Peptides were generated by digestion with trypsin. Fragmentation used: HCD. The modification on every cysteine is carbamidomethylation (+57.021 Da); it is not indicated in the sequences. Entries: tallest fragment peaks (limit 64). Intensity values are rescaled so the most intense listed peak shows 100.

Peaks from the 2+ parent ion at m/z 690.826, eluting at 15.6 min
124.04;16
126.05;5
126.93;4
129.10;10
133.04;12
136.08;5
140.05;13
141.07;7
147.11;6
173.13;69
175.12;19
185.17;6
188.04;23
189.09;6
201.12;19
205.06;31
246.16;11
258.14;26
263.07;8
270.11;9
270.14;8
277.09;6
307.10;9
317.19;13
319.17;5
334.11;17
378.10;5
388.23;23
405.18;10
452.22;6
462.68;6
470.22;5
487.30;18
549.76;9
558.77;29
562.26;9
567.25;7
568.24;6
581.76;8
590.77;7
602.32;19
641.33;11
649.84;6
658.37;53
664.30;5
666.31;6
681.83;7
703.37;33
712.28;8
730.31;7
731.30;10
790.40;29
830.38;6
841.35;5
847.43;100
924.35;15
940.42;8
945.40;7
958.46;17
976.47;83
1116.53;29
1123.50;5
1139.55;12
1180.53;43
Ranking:
  SIGM[Oxidation]EGSTDVAAAR (confidence 0.99)
Modified residues: oxidation on M4 | Formula: C54H93N17O23S | Share of listed intensity explained: 66% | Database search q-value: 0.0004 | From protein: Asparagine synthetase [glutamine-hydrolyzing] (ASNS, A0A2B4SGE9) | Taxon: Stylophora pistillata | Precursor neutral mass: 1379.637 Da | Termini: one end was not made by the enzyme
Ions assigned:
* 173.13 = a2
* 175.12 = y1
* 189.09 = internal-ST
* 201.12 = b2
* 205.06 = internal-GM[Oxidation]
* 246.16 = y2
* 258.14 = b3
* 277.09 = internal-M[Oxidation]E
* 317.19 = y3
* 334.11 = internal-GM[Oxidation]E
* 388.23 = y4
* 405.18 = b4
* 470.22 = b5-CH4SO
* 487.30 = y5
* 558.77 = y12-CH4SO^2+
* 562.26 = y11^2+
* 581.76 = y12-H2O^2+
* 590.77 = y12^2+
* 602.32 = y6
* 703.37 = y7
* 790.40 = y8
* 847.43 = y9
* 958.46 = y10-H2O
* 976.47 = y10
* 1116.53 = y12-CH4SO
* 1123.50 = y11
* 1180.53 = y12